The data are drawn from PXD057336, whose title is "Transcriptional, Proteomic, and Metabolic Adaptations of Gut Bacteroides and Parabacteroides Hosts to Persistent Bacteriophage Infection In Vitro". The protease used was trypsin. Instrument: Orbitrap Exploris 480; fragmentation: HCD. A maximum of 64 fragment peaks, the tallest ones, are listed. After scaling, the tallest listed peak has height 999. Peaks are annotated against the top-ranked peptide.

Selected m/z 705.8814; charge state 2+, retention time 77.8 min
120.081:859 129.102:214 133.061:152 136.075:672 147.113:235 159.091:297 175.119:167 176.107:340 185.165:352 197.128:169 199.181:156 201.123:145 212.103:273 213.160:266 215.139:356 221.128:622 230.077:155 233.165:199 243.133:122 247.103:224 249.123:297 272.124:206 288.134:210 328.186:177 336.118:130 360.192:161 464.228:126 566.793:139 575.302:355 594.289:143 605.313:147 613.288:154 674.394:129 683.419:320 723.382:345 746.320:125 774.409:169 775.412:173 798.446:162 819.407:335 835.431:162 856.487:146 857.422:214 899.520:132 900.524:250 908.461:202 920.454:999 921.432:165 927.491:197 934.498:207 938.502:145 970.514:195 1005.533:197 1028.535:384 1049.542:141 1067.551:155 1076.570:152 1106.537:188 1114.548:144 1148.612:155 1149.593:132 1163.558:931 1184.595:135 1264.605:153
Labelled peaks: [(857.422, "y8"), (970.514, "y9"), (175.119, "y1"), (199.181, "a2"), (1184.595, "y11")]
Assignment: LIDVIDNGAPLDR (likely)
Neutral mass: 1409.748 Da